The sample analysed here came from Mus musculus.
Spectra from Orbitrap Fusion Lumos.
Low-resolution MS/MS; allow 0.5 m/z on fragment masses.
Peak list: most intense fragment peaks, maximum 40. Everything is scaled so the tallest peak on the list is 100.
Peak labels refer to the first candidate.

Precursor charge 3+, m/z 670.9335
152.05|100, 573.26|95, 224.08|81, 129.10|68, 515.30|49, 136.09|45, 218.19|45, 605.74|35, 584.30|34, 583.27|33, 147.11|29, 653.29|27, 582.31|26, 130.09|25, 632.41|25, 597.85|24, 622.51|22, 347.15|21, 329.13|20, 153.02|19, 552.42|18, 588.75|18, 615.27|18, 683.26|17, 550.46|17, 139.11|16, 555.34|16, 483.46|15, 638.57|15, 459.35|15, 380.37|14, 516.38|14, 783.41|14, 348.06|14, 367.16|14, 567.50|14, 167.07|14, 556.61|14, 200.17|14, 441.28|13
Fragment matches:
* 147.11 = y1 +K
* 218.19 = y2 +A
* 347.15 = y3 +E
* 515.30 = y5 +PA
* 441.28 = y8(2+) +AKS(ph)
* 597.85 = y11(2+) +PSE
* 583.27 = y16(3+)
* 129.10 = y1-H2O
* 200.17 = y2-H2O
* 329.13 = y3-H2O
* 584.30 = y6-H3PO4
* 783.41 = y8-H3PO4
* 167.07 = b2-H3PO4
* 224.08 = b3-H3PO4
* 552.42 = b11-H3PO4(2+) or b6-H3PO4
* 632.41 = y12-H3PO4(2+) or b6-H2O
* 638.57 = p-H3PO4(3+)
* 516.38 = y5 13C
Candidate sequences:
1. S(ph)PGEAKS(ph)PSEAKS(ph)PAEAK [95%]
Molecular formula: C74H126N21O38P3; Calculated monoisotopic mass: 2009.7786 Da; Precursor mass error: +0.1 ppm; Protein: Neurofilament heavy polypeptide (Nefh, P19246); Taxon: Mus musculus; Observed mass: 2009.779 Da; Order not shown by the fragments: S1-P2, G3-S7, P8-E10, A11-S13, P14-A15